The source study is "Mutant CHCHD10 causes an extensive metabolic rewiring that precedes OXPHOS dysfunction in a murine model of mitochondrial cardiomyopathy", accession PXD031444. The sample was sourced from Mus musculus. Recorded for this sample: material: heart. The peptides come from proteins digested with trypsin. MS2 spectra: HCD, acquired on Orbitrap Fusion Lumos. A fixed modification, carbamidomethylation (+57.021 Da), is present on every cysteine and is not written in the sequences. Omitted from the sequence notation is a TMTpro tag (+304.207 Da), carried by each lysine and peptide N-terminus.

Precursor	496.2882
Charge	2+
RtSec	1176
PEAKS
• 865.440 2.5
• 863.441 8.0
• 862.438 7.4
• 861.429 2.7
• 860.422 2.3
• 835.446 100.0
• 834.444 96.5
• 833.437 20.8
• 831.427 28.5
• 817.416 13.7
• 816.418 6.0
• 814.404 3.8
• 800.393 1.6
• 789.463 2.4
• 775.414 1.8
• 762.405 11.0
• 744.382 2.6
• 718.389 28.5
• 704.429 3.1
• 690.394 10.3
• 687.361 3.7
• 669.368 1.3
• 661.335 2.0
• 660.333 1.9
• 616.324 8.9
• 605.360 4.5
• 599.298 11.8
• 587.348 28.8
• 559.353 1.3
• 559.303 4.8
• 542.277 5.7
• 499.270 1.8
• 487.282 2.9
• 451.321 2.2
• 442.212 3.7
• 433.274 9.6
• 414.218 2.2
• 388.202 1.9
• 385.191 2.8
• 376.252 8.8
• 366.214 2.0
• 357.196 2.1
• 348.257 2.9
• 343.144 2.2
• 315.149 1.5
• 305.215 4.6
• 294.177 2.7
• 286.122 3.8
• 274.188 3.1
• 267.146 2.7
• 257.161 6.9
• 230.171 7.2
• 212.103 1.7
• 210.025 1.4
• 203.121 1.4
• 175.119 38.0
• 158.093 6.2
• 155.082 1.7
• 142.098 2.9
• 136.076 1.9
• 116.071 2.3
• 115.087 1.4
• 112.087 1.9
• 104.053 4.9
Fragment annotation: 175.119 is y1, 274.188 is y2, 559.303 is y5, 616.324 is y6, 376.252 is b1, 433.274 is b2, 587.348 is b4, 718.389 is b5, 158.093 is y1-NH3, 257.161 is y2-NH3, 388.202 is y3-NH3, 542.277 is y5-NH3, 599.298 is y6-NH3, 348.257 is a1, 559.353 is a4, 690.394 is a5, 487.282 is precursor-H2O^2, 212.103 is int. GPG, 286.122 is int. PGM, 343.144 is int. GPGM, 385.191 is int. PGMV, 104.053 is immonium M, 112.087 is immonium R-NH3, 305.215 is whole tag
Top candidate: AGPGMVR
Confidence in the match: 99%
Modified residues: only the fixed ones | Elemental formula: C36[13C]7H75N11[15N]2O11S | Calculated mass: 990.5605 Da | Precursor error: +1.3 ppm | Intensity explained: 35% | Cleavages seen: 5 of 6 | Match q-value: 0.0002 | Protein: Microtubule-associated protein RP/EB family member 1 (Mapre1, Q61166) | Taxon: Mus musculus | Neutral mass: 990.562 Da